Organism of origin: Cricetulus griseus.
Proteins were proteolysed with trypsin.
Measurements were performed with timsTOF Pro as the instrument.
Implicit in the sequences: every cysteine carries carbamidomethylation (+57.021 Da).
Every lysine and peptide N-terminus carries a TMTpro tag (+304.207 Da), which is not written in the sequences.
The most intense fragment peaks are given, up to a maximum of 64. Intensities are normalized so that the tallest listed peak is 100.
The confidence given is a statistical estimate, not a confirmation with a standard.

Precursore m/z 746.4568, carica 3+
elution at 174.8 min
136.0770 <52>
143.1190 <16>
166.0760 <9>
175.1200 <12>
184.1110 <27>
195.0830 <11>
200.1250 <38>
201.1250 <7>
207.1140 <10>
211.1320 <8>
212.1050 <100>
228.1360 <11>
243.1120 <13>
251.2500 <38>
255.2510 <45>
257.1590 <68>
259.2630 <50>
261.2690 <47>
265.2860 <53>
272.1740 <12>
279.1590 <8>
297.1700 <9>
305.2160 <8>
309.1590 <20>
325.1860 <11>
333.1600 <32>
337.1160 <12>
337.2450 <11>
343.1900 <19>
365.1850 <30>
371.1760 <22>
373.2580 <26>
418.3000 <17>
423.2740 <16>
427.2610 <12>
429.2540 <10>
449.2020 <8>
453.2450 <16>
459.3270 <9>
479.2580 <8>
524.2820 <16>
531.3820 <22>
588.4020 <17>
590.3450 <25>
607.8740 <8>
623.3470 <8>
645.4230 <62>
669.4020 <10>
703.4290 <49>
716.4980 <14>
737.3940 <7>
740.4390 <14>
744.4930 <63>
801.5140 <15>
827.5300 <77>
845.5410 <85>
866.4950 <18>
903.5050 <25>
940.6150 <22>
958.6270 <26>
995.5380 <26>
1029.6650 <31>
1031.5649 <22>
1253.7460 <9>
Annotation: 228.1360 LGG internal, 305.2160 cleaved tag, 325.1860 LPN internal, 418.3000 b1+, 453.2450 PNIQ internal, 524.2820 PNIQA internal, 531.3820 b2+, 588.4020 b3+, 623.3470 PNIQAV internal, 645.4230 b4+, 716.4980 a5+, 744.4930 b5+, 827.5300 b6-H2O+, 845.5410 b6+, 940.6150 b7-H2O+, 958.6270 b7+, 1029.6650 b8+, 1253.7460 b11-H2O+
Match: LLGGVTIAQGGVLPNIQAVL
Assignment confidence: 0.90
Elemental formula: C96[13C]7H178N24[15N]2O28; Calculated monoisotopic mass: 2236.3479 Da; Cleavages seen: 8 of 19; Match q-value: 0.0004; Observed mass: 2236.349 Da; Termini: one end was not made by the enzyme; Order not fixed by the main ion series: Q9-L20